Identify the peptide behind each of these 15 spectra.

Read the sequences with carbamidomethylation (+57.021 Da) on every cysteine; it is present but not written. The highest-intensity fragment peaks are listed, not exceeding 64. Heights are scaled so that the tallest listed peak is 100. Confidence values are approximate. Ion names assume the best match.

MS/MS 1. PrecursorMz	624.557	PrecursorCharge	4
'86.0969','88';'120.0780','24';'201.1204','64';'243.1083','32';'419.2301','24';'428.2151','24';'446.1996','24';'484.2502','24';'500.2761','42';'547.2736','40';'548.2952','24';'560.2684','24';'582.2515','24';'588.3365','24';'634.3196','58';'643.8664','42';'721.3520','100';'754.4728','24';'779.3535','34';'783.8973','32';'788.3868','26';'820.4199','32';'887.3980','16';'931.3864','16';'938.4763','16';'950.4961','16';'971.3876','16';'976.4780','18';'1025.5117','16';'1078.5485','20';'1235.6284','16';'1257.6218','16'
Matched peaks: 419.2301 y5, 634.3196 y7 +SQ, 721.3520 y8 +S, 820.4199 y9 +V, 1025.5117 y20++, 428.2151 b5-H2O, 243.1083 internal-NQ, 86.0969 imm L/I
Suggested sequence: SAVTSLLDGLNQAFEEVSSQSGGAK
P(correct): 90%
Elemental formula: C105H171N29O41
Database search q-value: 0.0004
Neutral mass: 2494.199 Da

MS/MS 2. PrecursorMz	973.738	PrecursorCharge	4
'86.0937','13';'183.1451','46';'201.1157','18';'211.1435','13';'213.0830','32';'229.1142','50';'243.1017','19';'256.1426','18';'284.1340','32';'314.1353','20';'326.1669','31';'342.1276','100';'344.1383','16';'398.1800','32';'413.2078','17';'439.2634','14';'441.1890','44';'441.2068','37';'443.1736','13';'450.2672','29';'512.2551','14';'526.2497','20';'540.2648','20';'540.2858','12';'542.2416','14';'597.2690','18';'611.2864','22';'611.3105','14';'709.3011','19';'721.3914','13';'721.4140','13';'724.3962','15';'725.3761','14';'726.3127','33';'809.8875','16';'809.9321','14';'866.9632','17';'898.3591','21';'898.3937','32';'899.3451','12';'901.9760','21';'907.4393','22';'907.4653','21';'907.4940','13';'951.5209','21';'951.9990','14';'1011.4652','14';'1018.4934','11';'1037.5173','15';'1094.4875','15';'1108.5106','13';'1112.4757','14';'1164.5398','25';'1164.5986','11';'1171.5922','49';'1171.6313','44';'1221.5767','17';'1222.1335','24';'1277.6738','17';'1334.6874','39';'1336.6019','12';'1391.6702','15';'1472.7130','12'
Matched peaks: 450.2672 y4, 721.3914 y6 +RD, 907.4653 y8 +GE, 1277.6738 y11 +LQE, 1334.6874 y12 +G, 540.2858 y15+++ +VGQ, 901.9760 y17++ +AL, 951.5209 y18++ +V, 1171.5922 y22++, 1222.1335 y23++ +T, 229.1142 b2 +VE, 326.1669 b3 +P, 439.2634 b4 +I, 1221.5767 b11, 1336.6019 b12 +D, 1018.4934 b9-NH3, 314.1353 internal-TPD, 342.1276 internal-PDE, 398.1800 internal-PWN, 540.2648 internal-PDEVV, 86.0937 imm L/I
Suggested sequence: VEPIPWNQAEGDLTPDEVVALVGQGLQEGERDFGVK
P(correct): 90%
Elemental formula: C172H267N45O58
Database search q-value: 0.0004
Neutral mass: 3890.923 Da

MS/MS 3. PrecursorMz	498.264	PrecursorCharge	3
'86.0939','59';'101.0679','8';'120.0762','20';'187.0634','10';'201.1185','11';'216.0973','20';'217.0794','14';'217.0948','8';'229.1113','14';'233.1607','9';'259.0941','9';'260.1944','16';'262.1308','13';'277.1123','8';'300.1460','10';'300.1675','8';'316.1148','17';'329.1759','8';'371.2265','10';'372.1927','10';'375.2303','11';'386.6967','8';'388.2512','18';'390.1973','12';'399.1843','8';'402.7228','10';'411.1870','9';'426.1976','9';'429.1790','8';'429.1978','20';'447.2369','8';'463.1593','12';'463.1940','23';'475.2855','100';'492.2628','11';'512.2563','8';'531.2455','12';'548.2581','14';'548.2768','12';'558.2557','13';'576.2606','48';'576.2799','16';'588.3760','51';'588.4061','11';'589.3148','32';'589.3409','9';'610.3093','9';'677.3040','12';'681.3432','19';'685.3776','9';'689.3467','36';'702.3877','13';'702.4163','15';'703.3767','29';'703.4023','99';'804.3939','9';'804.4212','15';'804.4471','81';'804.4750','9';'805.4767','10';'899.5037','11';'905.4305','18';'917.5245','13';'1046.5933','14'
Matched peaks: 260.1944 y2 +LK, 388.2512 y3 +Q, 475.2855 y4 +S, 588.3760 y5 +L, 703.4023 y6 +D, 804.4471 y7 +T, 402.7228 y7++, 917.5245 y8 +L, 429.1978 b4, 576.2606 b5 +F, 689.3467 b6 +L, 905.4305 b8 +TD, 371.2265 y3-NH3, 685.3776 y6-H2O, 899.5037 y8-H2O, 1046.5933 y9-H2O, 681.3432 y12-H2O++, 411.1870 b4-H2O, 558.2557 b5-H2O, 492.2628 precursor-H2O+++, 216.0973 internal-SQ, 217.0794 internal-TD, 316.1148 internal-GEE, 372.1927 internal-EFL-H2O, 390.1973 internal-EFL, 86.0939 imm L/I
Suggested sequence: IGEEFLTDLSQLK
P(correct): 99%
Elemental formula: C67H109N15O23
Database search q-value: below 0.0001
Neutral mass: 1491.770 Da

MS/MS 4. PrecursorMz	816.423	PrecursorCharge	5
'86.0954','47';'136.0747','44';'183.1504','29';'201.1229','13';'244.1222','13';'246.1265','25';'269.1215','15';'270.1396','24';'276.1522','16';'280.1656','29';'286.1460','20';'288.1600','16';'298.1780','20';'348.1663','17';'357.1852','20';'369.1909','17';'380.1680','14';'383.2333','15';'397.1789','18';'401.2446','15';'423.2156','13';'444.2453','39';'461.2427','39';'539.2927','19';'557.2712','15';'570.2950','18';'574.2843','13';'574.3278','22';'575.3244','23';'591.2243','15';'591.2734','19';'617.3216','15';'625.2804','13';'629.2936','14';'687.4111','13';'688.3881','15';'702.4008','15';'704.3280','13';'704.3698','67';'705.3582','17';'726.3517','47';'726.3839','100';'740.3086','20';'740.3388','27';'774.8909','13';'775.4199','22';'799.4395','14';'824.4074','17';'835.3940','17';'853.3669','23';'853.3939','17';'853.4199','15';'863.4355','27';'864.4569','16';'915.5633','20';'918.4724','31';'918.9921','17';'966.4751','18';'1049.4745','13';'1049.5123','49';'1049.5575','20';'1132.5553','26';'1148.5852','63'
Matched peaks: 276.1522 y2 +EK, 444.2453 y4 +PA, 726.3839 y7 +PAN, 863.4355 y8 +H, 1049.5123 y9 +W, 1148.5852 y10 +V, 918.4724 y17++, 591.2734 b5, 704.3698 b6 +I, 423.2156 y8-H2O++, 799.4395 b7-H2O, 269.1215 internal-PNG, 280.1656 internal-PIS-H2O, 298.1780 internal-PIS, 86.0954 imm L/I, 136.0747 imm Y
Suggested sequence: DKAEFILPNGQEVDLPISYLTSVSSLIVWHPANPAEK
P(correct): 90%
Elemental formula: C187H289N45O57
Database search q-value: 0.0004
Neutral mass: 4077.079 Da

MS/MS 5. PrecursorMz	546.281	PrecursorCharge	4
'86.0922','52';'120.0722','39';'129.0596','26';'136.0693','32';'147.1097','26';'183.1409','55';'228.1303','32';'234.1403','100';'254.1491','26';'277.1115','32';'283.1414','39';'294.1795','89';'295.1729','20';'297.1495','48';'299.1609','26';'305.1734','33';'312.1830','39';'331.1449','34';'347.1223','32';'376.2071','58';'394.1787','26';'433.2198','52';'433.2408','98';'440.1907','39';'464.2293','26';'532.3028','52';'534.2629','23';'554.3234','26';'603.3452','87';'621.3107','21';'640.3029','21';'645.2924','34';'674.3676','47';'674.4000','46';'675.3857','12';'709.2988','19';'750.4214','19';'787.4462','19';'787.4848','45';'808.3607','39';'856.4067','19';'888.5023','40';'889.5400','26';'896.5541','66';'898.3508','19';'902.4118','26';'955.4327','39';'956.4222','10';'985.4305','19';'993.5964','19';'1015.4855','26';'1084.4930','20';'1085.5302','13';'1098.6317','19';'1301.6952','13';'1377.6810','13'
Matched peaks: 147.1097 y1 +K, 234.1403 y2 +S, 305.1734 y3 +A, 433.2408 y5 +GA, 532.3028 y6 +V, 603.3452 y7 +A, 674.3676 y8 +A, 787.4462 y9 +L, 888.5023 y10 +T, 1098.6317 y12 +PL, 645.2924 b6, 808.3607 b7 +Y, 955.4327 b8 +F, 1084.4930 b9 +E, 297.1495 b3-H2O, 228.1303 internal-AVG
Suggested sequence: VSQMAQYFEPLTLAAVGAASK
P(correct): 90%
Elemental formula: C98H156N24O30S
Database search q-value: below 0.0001
Neutral mass: 2181.095 Da

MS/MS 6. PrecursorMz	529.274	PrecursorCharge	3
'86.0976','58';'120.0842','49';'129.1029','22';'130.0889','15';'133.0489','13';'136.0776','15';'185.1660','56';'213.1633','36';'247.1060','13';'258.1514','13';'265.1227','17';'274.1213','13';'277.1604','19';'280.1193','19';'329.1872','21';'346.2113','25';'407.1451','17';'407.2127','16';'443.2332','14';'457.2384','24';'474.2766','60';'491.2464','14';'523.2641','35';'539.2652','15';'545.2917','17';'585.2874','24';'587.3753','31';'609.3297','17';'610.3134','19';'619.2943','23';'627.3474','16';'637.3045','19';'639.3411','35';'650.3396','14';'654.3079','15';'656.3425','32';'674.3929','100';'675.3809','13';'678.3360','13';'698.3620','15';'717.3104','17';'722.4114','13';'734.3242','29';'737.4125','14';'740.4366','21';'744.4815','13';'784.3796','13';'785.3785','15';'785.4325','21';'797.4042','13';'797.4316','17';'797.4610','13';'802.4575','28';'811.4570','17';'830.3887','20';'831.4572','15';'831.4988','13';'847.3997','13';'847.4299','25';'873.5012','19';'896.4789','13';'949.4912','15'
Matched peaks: 346.2113 y3 +AQK, 474.2766 y4 +Q, 674.3929 y6 +SI, 802.4575 y7 +Q, 213.1633 b2 +VL, 637.3045 b5 +YTC, 784.3796 b6 +F, 129.1029 y1-H2O, 130.0889 y1-NH3, 258.1514 y2-NH3, 329.1872 y3-NH3, 457.2384 y4-NH3, 785.4325 y7-NH3, 678.3360 y11-H2O++, 619.2943 b5-H2O, 185.1660 a2, 523.2641 precursor-H2O+++, 86.0976 imm L/I, 120.0842 imm F, 136.0776 imm Y
Suggested sequence: VLYTCFQSIQAQK
P(correct): 90%
Elemental formula: C71H112N18O21S
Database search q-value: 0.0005
Neutral mass: 1584.800 Da

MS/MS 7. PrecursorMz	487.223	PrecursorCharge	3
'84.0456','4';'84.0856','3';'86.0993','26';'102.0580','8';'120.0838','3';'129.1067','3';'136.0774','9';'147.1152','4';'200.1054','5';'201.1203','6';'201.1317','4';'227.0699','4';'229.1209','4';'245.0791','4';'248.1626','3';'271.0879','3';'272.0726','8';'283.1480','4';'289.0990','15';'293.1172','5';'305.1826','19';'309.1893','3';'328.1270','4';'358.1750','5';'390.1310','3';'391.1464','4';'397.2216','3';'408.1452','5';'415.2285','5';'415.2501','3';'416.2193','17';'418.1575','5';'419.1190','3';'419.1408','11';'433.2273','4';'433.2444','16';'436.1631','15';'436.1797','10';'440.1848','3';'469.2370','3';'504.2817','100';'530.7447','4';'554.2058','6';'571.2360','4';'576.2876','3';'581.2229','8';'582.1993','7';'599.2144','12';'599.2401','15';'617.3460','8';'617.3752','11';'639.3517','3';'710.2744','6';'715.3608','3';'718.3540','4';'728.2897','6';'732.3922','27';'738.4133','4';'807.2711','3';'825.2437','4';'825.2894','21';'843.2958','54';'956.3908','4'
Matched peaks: 147.1152 y1 +K, 248.1626 y2 +T, 305.1826 y3 +G, 433.2444 y4 +Q, 504.2817 y5 +A, 617.3752 y6 +I, 309.1893 y6++, 732.3922 y7 +D, 289.0990 b2 +QC, 436.1631 b3 +F, 599.2401 b4 +Y, 728.2897 b5 +E, 843.2958 b6 +D, 956.3908 b7 +I, 415.2285 y4-H2O, 416.2193 y4-NH3, 715.3608 y7-NH3, 271.0879 b2-H2O, 272.0726 b2-NH3, 418.1575 b3-H2O, 419.1408 b3-NH3, 581.2229 b4-H2O, 582.1993 b4-NH3, 710.2744 b5-H2O, 825.2894 b6-H2O, 571.2360 a4, 200.1054 internal-AQ, 227.0699 internal-ED-H2O, 229.1209 internal-DI, 245.0791 internal-ED, 293.1172 internal-YE, 358.1750 internal-AQGT, 390.1310 internal-YED-H2O, 408.1452 internal-YED, 440.1848 internal-FYE, 84.0456 imm E-H2O, 86.0993 imm L/I, 120.0838 imm F, 136.0774 imm Y
Suggested sequence: QCFYEDIAQGTK
P(correct): 99%
Elemental formula: C63H94N16O22S
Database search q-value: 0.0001
Neutral mass: 1458.647 Da

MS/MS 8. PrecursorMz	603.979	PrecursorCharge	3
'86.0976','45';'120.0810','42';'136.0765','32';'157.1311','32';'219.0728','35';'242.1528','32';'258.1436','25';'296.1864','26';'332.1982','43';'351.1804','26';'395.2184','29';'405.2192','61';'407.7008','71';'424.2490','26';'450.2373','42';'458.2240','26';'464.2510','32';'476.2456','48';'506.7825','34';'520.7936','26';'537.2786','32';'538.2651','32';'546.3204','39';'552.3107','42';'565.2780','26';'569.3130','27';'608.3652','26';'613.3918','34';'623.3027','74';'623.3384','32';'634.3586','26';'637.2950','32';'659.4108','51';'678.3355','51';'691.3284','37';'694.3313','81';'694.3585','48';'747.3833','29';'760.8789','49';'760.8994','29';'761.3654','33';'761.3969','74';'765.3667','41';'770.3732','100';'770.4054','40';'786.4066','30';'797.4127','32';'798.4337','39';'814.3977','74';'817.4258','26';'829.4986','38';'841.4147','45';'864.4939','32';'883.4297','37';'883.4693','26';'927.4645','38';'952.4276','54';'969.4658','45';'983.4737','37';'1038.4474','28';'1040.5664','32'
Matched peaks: 476.2456 y6, 623.3027 y7 +F, 770.3732 y8 +F, 883.4693 y9 +L, 395.2184 b3 +RTH, 537.2786 b5 +AA, 814.3977 b7 +YN, 407.7008 b7++, 927.4645 b8 +L, 464.2510 b8++, 1040.5664 b9 +L, 520.7936 b9++, 694.3585 b12-H2O++, 786.4066 a7, 86.0976 imm L/I, 120.0810 imm F, 136.0765 imm Y
Suggested sequence: RTHAAYNLLFFASGGGK
P(correct): 90%
Elemental formula: C83H124N24O22
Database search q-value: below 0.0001
Neutral mass: 1808.915 Da

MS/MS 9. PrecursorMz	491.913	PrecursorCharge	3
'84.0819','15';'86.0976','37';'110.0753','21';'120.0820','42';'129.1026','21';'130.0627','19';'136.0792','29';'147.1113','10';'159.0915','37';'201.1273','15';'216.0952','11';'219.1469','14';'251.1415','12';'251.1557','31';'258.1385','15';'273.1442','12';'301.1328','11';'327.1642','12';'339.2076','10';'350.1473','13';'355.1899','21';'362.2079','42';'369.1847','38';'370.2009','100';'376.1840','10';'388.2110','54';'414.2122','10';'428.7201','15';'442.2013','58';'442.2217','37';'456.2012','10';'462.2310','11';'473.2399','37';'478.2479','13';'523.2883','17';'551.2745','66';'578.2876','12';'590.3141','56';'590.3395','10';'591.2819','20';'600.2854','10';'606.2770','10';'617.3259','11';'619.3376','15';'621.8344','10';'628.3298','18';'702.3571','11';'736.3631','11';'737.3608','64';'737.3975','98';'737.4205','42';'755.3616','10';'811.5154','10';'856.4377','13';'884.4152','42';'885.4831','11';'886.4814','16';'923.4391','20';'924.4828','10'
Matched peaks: 147.1113 y1 +K, 362.2079 y3 +SQ, 590.3141 y5 +VE, 737.3975 y6 +F, 462.2310 y7++ +W, 388.2110 b3 +HLH, 551.2745 b4 +Y, 737.3608 b5 +W, 369.1847 b5++, 884.4152 b6 +F, 600.2854 b9++ +VES, 129.1026 y1-H2O, 473.2399 y4-H2O, 370.2009 b3-H2O, 591.2819 b9-H2O++, 301.1328 internal-HY, 414.2122 internal-LHY, 84.0819 imm K-NH3, 86.0976 imm L/I, 120.0820 imm F, 159.0915 imm W
Suggested sequence: HLHYWFVESQK
P(correct): 99%
Elemental formula: C71H96N18O17
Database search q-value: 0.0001
Neutral mass: 1472.717 Da

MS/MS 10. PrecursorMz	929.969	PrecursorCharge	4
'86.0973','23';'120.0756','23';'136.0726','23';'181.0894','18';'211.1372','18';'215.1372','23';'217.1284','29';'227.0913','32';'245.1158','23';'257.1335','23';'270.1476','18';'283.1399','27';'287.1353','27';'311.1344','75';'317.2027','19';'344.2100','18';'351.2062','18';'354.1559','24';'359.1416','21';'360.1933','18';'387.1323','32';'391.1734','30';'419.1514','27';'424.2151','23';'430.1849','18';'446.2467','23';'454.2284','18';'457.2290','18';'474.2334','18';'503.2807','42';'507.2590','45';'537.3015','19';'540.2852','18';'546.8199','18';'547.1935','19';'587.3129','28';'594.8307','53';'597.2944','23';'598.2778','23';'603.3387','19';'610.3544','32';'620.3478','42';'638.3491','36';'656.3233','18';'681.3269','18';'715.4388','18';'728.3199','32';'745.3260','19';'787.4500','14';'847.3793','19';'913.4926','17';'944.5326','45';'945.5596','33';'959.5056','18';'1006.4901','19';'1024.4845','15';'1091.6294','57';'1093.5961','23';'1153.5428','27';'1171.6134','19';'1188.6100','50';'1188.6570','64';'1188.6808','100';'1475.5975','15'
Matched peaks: 503.2807 y4, 715.4388 y6 +LV, 944.5326 y9 +GTA, 1091.6294 y10 +F, 1188.6570 y11 +P, 594.8307 y11++, 311.1344 b2 +FY, 424.2151 b3 +L, 638.3491 b5 +TL, 1024.4845 b8 +PEC, 537.3015 y10-H2O++, 1171.6134 y11-NH3, 507.2590 b4-H2O, 620.3478 b5-H2O, 1006.4901 b8-H2O, 283.1399 a2, 610.3544 a5, 387.1323 internal-PEC, 474.2334 internal-PFGTA, 587.3129 internal-PFGTAL, 86.0973 imm L/I, 136.0726 imm Y
Suggested sequence: FYLTLPECPLMSDSNNFTTIAIPFGTALVNLEK
P(correct): 90%
Elemental formula: C170H262N38O51S2
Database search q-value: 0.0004
Neutral mass: 3715.847 Da

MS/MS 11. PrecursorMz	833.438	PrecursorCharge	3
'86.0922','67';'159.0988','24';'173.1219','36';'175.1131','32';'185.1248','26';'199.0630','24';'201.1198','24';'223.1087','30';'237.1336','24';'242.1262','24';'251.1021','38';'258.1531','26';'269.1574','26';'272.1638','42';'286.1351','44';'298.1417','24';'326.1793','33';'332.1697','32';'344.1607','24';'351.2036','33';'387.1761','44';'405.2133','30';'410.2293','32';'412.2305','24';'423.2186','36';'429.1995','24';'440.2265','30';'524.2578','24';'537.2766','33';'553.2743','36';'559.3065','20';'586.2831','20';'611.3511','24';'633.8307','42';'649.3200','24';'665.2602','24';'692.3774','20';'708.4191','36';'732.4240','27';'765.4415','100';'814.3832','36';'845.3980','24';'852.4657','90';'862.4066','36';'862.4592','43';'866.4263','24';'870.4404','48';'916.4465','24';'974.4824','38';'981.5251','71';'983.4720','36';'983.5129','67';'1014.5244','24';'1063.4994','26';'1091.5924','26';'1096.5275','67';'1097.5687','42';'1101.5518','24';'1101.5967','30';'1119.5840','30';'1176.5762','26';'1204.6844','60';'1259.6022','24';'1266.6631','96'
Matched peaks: 351.2036 y3 +FGK, 870.4404 y8, 1266.6631 y11 +PWL, 633.8307 y11++, 981.5251 y18++, 440.2265 b4, 537.2766 b5 +P, 1119.5840 b11, 237.1336 b2-NH3, 412.2305 a4, 1091.5924 a11, 405.2133 internal-LGYA
Suggested sequence: RPGEPPLDLGSIPWLGYALDFGK
P(correct): 90%
Elemental formula: C118H176N28O32
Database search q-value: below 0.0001
Neutral mass: 2497.292 Da

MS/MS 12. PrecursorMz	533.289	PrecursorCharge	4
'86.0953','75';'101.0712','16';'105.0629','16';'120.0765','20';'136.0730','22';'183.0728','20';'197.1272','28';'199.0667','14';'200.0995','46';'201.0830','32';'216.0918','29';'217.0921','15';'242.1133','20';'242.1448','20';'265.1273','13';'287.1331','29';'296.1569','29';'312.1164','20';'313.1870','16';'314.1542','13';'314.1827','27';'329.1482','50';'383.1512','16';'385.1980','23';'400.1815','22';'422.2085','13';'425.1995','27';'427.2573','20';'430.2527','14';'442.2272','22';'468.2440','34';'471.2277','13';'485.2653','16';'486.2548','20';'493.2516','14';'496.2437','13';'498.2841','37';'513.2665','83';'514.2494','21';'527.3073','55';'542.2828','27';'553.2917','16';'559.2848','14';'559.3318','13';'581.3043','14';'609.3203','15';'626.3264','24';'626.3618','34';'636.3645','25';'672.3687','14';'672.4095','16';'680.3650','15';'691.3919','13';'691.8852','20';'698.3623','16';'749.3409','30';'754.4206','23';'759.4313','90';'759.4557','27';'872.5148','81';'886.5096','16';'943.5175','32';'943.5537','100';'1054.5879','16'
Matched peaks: 559.3318 y4, 943.5537 y8, 200.0995 b2 +AQ, 329.1482 b3 +E, 442.2272 b4 +L, 513.2665 b5 +A, 183.0728 b2-NH3, 312.1164 b3-NH3, 425.1995 b4-NH3, 496.2437 b5-NH3, 86.0953 imm L/I, 101.0712 imm Q
Suggested sequence: AQELAVSTCARLTAVLRDR
P(correct): 90%
Elemental formula: C88H156N30O29S
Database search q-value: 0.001
Neutral mass: 2129.127 Da

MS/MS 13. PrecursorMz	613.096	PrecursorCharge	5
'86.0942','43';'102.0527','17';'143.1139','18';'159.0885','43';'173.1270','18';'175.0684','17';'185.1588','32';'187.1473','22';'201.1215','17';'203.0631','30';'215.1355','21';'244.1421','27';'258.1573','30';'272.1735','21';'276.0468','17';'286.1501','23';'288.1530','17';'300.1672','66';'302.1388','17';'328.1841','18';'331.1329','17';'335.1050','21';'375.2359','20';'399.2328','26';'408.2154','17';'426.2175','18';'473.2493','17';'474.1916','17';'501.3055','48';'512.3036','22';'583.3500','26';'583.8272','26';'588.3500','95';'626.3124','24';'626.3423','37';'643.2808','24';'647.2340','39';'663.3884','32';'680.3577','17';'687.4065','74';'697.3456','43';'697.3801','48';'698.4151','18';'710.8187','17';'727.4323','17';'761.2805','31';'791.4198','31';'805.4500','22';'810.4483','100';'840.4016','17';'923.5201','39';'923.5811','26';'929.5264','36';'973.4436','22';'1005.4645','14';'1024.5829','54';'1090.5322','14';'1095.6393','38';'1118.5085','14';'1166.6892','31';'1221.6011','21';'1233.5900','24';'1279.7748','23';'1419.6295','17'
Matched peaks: 375.2359 y3 +SLR, 512.3036 y4 +H, 626.3423 y5 +N, 697.3801 y6 +A, 810.4483 y7 +L, 1024.5829 y9 +TL, 1095.6393 y10 +A, 583.8272 y11++ +A, 399.2328 b3 +VLW, 583.3500 b5 +LA, 973.4436 b8 +DCD, 680.3577 y6-NH3, 840.4016 b7-H2O, 288.1530 internal-SSL, 86.0942 imm L/I
Suggested sequence: VLWLADCDVSDSSCSSLAATLLANHSLR
P(correct): 90%
Elemental formula: C129H209N37O45S2
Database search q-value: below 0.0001
Neutral mass: 3060.444 Da

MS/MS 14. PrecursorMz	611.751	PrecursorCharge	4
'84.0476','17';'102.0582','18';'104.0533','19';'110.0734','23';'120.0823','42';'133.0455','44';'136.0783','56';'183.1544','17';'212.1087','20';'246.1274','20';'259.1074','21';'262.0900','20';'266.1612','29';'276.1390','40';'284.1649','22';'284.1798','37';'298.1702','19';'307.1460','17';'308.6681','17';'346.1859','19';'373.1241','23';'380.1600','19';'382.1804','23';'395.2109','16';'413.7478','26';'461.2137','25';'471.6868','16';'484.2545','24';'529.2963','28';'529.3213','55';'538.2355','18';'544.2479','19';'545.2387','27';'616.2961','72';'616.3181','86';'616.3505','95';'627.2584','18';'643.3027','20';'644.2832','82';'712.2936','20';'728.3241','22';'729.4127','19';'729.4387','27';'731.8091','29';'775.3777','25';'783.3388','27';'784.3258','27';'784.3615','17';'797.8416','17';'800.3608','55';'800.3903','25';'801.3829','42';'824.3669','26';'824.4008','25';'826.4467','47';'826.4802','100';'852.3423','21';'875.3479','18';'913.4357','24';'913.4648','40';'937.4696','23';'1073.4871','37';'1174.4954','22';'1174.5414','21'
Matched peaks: 484.2545 y4, 644.2832 y5 +C, 800.3608 y7 +GV, 913.4648 y8 +L, 1073.4871 y9 +C, 1174.5414 y10 +T, 731.8091 y12++ +CQ, 276.1390 b2 +FQ, 461.2137 b4 +GQ, 266.1612 y2-H2O, 395.2109 y3-H2O, 627.2584 y5-NH3, 783.3388 y7-NH3, 259.1074 b2-NH3, 544.2479 b5-H2O, 545.2387 b5-NH3, 104.0533 imm M, 110.0734 imm H, 120.0823 imm F
Suggested sequence: FQGQTCEMCQTCLGVCAEHK
P(correct): 90%
Elemental formula: C97H154N30O34S5
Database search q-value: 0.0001
Neutral mass: 2442.975 Da

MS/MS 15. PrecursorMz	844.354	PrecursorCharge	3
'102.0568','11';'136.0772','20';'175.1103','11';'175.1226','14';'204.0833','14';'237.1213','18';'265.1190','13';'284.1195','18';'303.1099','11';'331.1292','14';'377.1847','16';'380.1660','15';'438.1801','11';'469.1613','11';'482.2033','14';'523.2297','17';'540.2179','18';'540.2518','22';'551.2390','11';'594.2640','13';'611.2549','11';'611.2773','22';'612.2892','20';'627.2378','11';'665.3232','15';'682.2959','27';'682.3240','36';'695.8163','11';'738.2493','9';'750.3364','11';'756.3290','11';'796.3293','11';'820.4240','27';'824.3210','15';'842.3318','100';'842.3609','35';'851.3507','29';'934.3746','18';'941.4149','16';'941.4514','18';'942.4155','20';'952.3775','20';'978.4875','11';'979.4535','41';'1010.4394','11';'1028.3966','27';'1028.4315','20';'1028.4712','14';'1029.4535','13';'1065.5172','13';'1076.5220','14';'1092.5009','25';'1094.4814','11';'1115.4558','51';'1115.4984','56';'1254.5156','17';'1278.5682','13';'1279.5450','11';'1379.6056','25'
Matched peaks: 175.1226 y1 +R, 377.1847 y3 +SD, 540.2518 y4 +Y, 611.2773 y5 +A, 682.3240 y6 +A, 842.3318 y7 +C, 941.4149 y8 +V, 1028.4315 y9 +S, 1115.4984 y10 +S, 1278.5682 y11 +Y, 1379.6056 y12 +T, 1115.4558 y20++, 594.2640 y5-NH3, 824.3210 y7-H2O, 1010.4394 y9-H2O, 284.1195 b3-H2O, 952.3775 b18-NH3++, 469.1613 internal-CGHN, 551.2390 internal-PVCGH, 102.0568 imm E, 136.0772 imm Y
Suggested sequence: ATEPVCGHNGETYSSVCAAYSDR
P(correct): 90%
Elemental formula: C103H155N31O40S2
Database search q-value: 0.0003
Neutral mass: 2530.040 Da

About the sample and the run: The specimen is from Homo sapiens. Deep one-shot shotgun proteome profiling of an adult human dermal fibroblast cell line using a two-meter monolithic silica C18 capillary column without prefractionation. Triplicate measurements were merged to build a customised protein database for a project on iPS cells. Tryptic digest of 4 µg cell lysate injected directly on a 2 m, 100 µm i.d. monolithic silica C18 capillary column; 8 h gradient at 500 nL/min; TripleTOF 5600; UniProt search, 1% FDR. Enzyme: trypsin. The data come from TripleTOF 5600.